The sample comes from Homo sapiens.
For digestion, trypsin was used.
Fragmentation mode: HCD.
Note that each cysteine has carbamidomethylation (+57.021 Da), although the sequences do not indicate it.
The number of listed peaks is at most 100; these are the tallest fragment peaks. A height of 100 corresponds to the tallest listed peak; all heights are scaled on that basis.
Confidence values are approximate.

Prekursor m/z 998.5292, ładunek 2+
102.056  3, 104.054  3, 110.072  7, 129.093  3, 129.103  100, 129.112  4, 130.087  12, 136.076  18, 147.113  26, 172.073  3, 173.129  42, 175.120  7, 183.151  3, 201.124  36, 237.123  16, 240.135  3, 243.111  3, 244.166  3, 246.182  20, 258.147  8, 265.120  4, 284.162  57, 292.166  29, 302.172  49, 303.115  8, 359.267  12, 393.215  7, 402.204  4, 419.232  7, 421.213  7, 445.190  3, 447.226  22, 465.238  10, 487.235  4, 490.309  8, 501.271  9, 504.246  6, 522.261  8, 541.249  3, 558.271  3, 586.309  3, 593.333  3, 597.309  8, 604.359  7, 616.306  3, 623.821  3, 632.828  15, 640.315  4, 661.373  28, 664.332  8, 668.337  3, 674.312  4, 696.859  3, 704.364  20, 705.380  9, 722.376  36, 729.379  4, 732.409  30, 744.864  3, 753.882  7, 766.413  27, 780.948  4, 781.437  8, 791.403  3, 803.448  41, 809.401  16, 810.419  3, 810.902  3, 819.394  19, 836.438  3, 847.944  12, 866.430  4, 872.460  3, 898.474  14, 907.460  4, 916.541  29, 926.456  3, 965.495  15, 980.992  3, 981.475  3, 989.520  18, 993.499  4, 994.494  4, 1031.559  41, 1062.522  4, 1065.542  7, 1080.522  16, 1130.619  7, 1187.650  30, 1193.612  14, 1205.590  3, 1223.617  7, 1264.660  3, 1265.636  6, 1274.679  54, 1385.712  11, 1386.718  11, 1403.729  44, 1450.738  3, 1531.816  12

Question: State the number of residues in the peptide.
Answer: 19 residues long.

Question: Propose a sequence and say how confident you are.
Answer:
1. SLTYKESGVDIAAGNMLVK | high

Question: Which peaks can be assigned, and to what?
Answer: y1 147.113; y2 246.182; y3 359.267; y4 490.309; y5 604.359; y6 661.373; y7 732.409; y8 803.448; y9 916.541; y10 1031.559; y11 1130.619; y12 1187.650; y13 1274.679; y14 1403.729; y15 1531.816; y15++ 766.413; y16++ 847.944; y17++ 898.474; b2 201.124; b3 302.172; b4 465.238; b5 593.333; b6 722.376; b7 809.401; b8 866.430; b9 965.495; b10 1080.522; b11 1193.612; b11++ 597.309; b12 1264.660; b12++ 632.828; b14++ 696.859; b15++ 753.882; b16++ 819.394; y1-H2O 129.103; y1-NH3 130.087; y14-H2O 1385.712; b3-H2O 284.162; b4-H2O 447.226; b6-H2O 704.364; b7-H2O 791.403; b10-H2O 1062.522; b12-H2O++ 623.821; a2 173.129; parent-H2O++ 989.520; internal-GN 172.073; internal-TY-CO 237.123; internal-KE-H2O 240.135; internal-AGN 243.111; internal-KE 258.147; internal-TY 265.120; internal-YK 292.166; internal-GNM 303.115; internal-TYK 393.215; internal-YKE 421.213; internal-TYKE 522.261; E immonium 102.056; M immonium 104.054; Y immonium 136.076; y14-H2O 13C 1386.718

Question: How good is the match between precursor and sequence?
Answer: Using the theoretical m/z of 998.5246, one obtains an error of +4.6 ppm.

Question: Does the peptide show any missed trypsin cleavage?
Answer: Missed cleavages: 1; C-terminal to K5.

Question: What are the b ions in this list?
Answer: b2, b3, b4, b5, b6, b7, b8, b9, b10, b11, b12, b14, b15 and b16.

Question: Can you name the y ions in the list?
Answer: y1, y2, y3, y4, y5, y6, y7, y8, y9, y10, y11, y12, y13, y14, y15, y16 and y17.